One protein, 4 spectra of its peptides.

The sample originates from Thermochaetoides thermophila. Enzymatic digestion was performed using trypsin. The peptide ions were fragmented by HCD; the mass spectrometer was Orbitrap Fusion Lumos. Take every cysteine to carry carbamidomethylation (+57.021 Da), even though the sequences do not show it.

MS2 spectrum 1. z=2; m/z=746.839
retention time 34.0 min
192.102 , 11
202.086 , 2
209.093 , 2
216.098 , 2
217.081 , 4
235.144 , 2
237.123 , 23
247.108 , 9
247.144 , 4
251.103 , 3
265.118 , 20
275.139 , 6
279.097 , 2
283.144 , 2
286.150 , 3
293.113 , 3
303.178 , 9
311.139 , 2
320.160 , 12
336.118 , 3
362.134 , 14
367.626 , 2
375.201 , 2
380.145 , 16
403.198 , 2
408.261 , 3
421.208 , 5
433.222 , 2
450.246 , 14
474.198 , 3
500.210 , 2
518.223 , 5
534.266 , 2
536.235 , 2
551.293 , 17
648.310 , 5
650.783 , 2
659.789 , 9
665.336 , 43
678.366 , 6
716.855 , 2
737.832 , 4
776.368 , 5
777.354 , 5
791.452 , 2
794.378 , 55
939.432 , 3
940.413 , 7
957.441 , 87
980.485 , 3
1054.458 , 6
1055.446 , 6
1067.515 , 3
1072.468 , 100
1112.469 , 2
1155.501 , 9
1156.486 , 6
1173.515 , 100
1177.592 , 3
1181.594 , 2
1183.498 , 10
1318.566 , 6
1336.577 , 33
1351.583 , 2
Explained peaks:
| m/z | ion |
|---|---|
| 216.098 | int(NT) |
| 217.081 | int(TD) |
| 237.123 | int(YT-28) |
| 247.108 | int(YT-18) |
| 251.103 | int(DY-28) |
| 265.118 | int(YT) |
| 279.097 | int(DY) |
| 286.150 | y2-17 |
| 293.113 | int(YE) |
| 303.178 | y2 |
| 320.160 | b3 |
| 362.134 | int(YTD-18) |
| 380.145 | int(YTD) |
| 403.198 | b4-18 |
| 421.208 | b4 |
| 433.222 | y3-17 |
| 450.246 | y3 |
| 518.223 | b5-18 |
| 534.266 | y4-17 |
| 536.235 | b5 |
| 551.293 | y4 |
| 648.310 | y5-17 |
| 659.789 | y10-18(2+) |
| 665.336 | y5 |
| 737.832 | p-18(2+) |
| 776.368 | y6-18 |
| 777.354 | y6-17 |
| 794.378 | y6 |
| 939.432 | y7-18 |
| 940.413 | y7-17 |
| 957.441 | y7 |
| 1054.458 | y8-18 |
| 1055.446 | y8-17 |
| 1072.468 | y8 |
| 1155.501 | y9-18 |
| 1156.486 | y9-17 |
| 1173.515 | y9 |
| 1318.566 | b11 |
| 1336.577 | y10 |
What it could be:
  GVYTDYENTFQR [0.99]

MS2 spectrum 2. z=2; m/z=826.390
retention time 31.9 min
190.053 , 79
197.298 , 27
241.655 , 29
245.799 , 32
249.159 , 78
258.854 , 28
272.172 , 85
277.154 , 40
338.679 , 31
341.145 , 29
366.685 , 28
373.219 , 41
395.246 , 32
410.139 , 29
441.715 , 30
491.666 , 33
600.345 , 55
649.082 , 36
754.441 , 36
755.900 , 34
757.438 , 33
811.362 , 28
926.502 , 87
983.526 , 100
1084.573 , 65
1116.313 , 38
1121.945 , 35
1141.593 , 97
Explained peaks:
| m/z | ion |
|---|---|
| 190.053 | b1 |
| 272.172 | y2 |
| 373.219 | y3 |
| 410.139 | b3 |
| 600.345 | y6 |
| 926.502 | y9 |
| 983.526 | y10 |
| 1084.573 | y11 |
| 1141.593 | y12 |
What it could be:
  [Acetyl]-M[Oxidation]YGTGTGPQTGAVTPR [0.99]

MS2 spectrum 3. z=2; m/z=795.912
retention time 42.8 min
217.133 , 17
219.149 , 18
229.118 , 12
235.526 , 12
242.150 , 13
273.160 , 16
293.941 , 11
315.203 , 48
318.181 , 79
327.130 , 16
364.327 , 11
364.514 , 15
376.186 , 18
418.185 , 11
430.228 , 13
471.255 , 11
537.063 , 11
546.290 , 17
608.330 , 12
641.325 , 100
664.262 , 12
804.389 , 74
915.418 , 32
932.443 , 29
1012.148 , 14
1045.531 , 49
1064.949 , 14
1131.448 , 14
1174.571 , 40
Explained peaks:
| m/z | ion |
|---|---|
| 229.118 | int(VE) |
| 242.150 | int(IQ) |
| 315.203 | y3 |
| 318.181 | b3 |
| 327.130 | int(PND) |
| 376.186 | int(FVE) |
| 430.228 | y4 |
| 546.290 | b5 |
| 641.325 | y6 |
| 804.389 | y7 |
| 915.418 | y8-17 |
| 932.443 | y8 |
| 1045.531 | y9 |
| 1174.571 | y10 |
What it could be:
  GLFVEIQYPNDPAK [0.99]

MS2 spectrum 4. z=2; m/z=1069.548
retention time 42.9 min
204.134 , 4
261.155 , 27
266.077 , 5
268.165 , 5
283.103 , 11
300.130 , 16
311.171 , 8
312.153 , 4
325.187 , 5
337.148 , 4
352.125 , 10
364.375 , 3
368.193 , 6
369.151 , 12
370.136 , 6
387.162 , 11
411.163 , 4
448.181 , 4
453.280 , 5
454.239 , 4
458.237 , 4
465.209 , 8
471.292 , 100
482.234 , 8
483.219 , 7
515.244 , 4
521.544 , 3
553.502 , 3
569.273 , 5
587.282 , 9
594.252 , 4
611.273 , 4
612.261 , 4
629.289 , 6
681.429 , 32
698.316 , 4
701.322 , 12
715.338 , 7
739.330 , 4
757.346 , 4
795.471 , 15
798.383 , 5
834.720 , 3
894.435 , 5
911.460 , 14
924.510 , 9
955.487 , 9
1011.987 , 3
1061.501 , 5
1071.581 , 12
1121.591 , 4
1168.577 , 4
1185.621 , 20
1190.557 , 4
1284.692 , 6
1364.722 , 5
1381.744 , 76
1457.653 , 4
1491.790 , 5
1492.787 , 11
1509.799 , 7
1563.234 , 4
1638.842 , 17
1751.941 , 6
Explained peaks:
| m/z | ion |
|---|---|
| 204.134 | y2 |
| 261.155 | y3 |
| 268.165 | int(PLG) |
| 283.103 | b3-17 |
| 300.130 | b3 |
| 311.171 | int(PVN) |
| 325.187 | int(QPV) |
| 369.151 | b4-18 |
| 370.136 | b4-17 |
| 387.162 | b4 |
| 458.237 | int(PVNF) |
| 471.292 | y5 |
| 482.234 | b5-18 |
| 483.219 | b5-17 |
| 587.282 | int(PVNFE) |
| 611.273 | b6-18 |
| 612.261 | b6-17 |
| 629.289 | b6 |
| 681.429 | y7 |
| 701.322 | int(PVNFEN) |
| 739.330 | b7-18 |
| 757.346 | b7 |
| 795.471 | y8 |
| 924.510 | y9 |
| 1071.581 | y10 |
| 1185.621 | y11 |
| 1284.692 | y12 |
| 1364.722 | y13-17 |
| 1381.744 | y13 |
| 1457.653 | b13 |
| 1491.790 | y14-18 |
| 1492.787 | y14-17 |
| 1509.799 | y14 |
| 1638.842 | y15 |
| 1751.941 | y16 |
What it could be:
  NGQSIEQPVNFENPIPLGGK [0.99]

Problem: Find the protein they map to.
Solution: Fatty acid synthase subunit beta (CTHT_0037750, G0S867, Chaetomium thermophilum).